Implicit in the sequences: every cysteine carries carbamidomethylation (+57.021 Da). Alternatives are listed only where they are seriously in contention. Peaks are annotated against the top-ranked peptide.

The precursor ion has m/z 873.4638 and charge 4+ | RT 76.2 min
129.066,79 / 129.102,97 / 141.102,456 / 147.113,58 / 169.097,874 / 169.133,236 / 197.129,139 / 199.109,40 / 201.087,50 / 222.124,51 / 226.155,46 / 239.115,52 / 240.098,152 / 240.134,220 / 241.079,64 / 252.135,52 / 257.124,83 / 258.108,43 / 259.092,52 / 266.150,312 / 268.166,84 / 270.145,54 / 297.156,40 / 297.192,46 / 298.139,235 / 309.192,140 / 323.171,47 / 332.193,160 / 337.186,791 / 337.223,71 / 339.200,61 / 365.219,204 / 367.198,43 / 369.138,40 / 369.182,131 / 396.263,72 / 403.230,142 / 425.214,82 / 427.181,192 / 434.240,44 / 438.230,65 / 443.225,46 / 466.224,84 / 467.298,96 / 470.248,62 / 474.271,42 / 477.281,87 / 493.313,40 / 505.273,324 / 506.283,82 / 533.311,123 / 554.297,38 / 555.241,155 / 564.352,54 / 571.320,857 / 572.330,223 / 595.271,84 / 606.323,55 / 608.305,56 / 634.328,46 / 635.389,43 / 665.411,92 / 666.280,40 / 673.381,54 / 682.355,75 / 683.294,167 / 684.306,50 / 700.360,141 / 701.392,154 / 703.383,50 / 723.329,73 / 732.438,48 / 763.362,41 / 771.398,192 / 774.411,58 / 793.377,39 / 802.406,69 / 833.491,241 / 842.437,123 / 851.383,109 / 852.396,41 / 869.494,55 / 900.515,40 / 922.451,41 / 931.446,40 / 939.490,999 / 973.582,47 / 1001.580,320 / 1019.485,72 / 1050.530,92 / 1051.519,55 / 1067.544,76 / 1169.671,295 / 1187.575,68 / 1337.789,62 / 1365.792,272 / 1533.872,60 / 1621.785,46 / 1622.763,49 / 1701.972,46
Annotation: 147.113 = y1 +K, 332.193 = y3 +GQ, 403.230 = y4 +A, 474.271 = y5 +A, 571.320 = y6 +P, 700.360 = y7 +E, 771.398 = y8 +A, 842.437 = y9 +A, 939.490 = y10 +P, 470.248 = y10^2, 1067.544 = y11 +Q, 1621.785 = y16, 226.155 = b2 +KP, 297.192 = b3 +A, 396.263 = b4 +V, 467.298 = b5 +A, 564.352 = b6 +P, 833.491 = b9 +TPA, 1001.580 = b11 +PA, 1169.671 = b13 +PA, 1365.792 = b15 +PV, 1533.872 = b17 +PA, 1701.972 = b19 +PA, 129.102 = y1-18, 554.297 = y6-17, 682.355 = y7-18, 1050.530 = y11-17, 973.582 = a11, 1337.789 = a15, 240.134 = int. APA, 252.135 = int. APT-18, 257.124 = int. AGQ, 266.150 = int. PAP, 268.166 = int. PAV, 270.145 = int. APT, 297.156 = int. QPA, 298.139 = int. PAE, 337.186 = int. PAPA, 365.219 = int. PAPV, 367.198 = int. APTP, 425.214 = int. QQPA, 427.181 = int. PAEE, 434.240 = int. PAPAP, 533.311 = int. PAPAPV, 555.241 = int. PAEEQ, 595.271 = int. PAPAEE
Proposed sequence: KPAVAPTPAPAPAPVPAPAPAPAEEQQPAAEPAAGQK (prob. 99%)
Mods: none; Formula: C157H248N42O48; Backbone bonds with an ion: 22 of 36; Source protein: RNA polymerase II degradation factor 1 (KXV57_007049, A0A8H4HSN5); Residues: 241-277; Neutral mass: 3489.826 Da

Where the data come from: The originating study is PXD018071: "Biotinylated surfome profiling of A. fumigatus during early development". The analysed material came from Aspergillus fumigatus CEA10. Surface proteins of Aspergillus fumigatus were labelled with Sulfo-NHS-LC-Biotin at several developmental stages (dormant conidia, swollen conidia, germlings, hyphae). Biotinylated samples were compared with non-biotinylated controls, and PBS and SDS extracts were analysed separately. Sample conditions: strain: CEA10; extract: SDS buffer extract. Digestion of the proteins employed trypsin. Analysis was carried out on Q Exactive HF.